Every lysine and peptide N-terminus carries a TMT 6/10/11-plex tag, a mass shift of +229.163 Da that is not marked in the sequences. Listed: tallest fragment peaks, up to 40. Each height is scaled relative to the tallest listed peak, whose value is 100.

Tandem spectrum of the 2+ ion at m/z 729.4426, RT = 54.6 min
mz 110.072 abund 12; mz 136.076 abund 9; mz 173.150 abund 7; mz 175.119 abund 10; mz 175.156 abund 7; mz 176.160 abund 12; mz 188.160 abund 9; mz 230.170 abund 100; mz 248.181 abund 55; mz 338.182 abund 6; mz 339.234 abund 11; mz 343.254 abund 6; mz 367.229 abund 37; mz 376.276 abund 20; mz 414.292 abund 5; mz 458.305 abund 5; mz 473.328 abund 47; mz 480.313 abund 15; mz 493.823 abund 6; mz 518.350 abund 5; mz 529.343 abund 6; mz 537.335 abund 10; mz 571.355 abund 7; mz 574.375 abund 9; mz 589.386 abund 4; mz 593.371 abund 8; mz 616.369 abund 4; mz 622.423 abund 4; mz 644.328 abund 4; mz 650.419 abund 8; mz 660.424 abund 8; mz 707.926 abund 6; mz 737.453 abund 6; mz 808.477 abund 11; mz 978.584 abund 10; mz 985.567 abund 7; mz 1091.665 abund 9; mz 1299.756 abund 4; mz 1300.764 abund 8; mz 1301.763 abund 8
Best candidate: HIGISFTPK
Estimated confidence: high
Chemical formula: C63[13C]8H114N14[15N]2O16; Error: -6.9 ppm; Backbone bonds with an ion: 8 of 8; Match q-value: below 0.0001; Protein's organism: Equus caballus; Neutral mass: 1456.871 Da
Marked peaks:
H immonium: 110.07
tag ion: 230.17
a1: 339.23
b1: 367.23
y1: 376.28
y2: 473.33
b2: 480.31
b3: 537.34
y3: 574.38
a4: 622.42
b4: 650.42
b5: 737.45
y5: 808.48
y7: 978.58
b7: 985.57
y8: 1091.67

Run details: Organism(s): Equus caballus. Sample details: strain: Warmblood; material: gluteus medius muscle; mixed groups: myofibrillar myopathy and control horses in one TMT10 set; extract: RIPA buffer protein extract, tryptic peptides. Protease used: trypsin. The data come from Q Exactive HF.